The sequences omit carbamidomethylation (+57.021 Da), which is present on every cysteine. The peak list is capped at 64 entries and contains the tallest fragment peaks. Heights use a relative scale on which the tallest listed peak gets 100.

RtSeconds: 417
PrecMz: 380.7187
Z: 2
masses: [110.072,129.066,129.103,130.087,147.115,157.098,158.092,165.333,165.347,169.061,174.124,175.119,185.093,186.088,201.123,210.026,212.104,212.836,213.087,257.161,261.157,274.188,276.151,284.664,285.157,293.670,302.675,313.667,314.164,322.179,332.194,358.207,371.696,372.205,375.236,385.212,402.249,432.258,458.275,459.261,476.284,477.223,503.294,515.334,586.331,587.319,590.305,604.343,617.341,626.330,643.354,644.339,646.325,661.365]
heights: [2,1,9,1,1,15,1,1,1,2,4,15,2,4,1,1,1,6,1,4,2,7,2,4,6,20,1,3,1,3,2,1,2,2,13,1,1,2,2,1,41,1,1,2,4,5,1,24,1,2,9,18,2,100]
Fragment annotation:
* 129.103 = a2
* 157.098 = b2
* 158.092 = y1-NH3
* 175.119 = y1
* 186.088 = internal-GQ
* 201.123 = internal-TV
* 257.161 = a3
* 274.188 = y2
* 285.157 = b3
* 293.670 = y5-H2O++
* 302.675 = y5++
* 322.179 = y6-H2O++
* 358.207 = y3-NH3
* 372.205 = precursor-NH3++
* 375.236 = y3
* 458.275 = y4-H2O
* 459.261 = y4-NH3
* 476.284 = y4
* 587.319 = y5-NH3
* 604.343 = y5
* 643.354 = y6-H2O
* 644.339 = y6-NH3
* 661.365 = y6
Peptide: VGQTTVR - confident
Modified residues: none
Error: -1.4 ppm
Intensity explained: 83%
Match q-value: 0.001
Taxon: Danio rerio
Neutral mass: 759.423 Da
Residues whose order the peaks leave open: none

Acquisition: Derived from Danio rerio. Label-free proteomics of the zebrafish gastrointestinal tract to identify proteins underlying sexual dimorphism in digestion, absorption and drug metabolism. The sample: material: gastrointestinal tract. Enzyme: trypsin. The mass spectrometer used was Q Exactive HF, with HCD as the fragmentation method.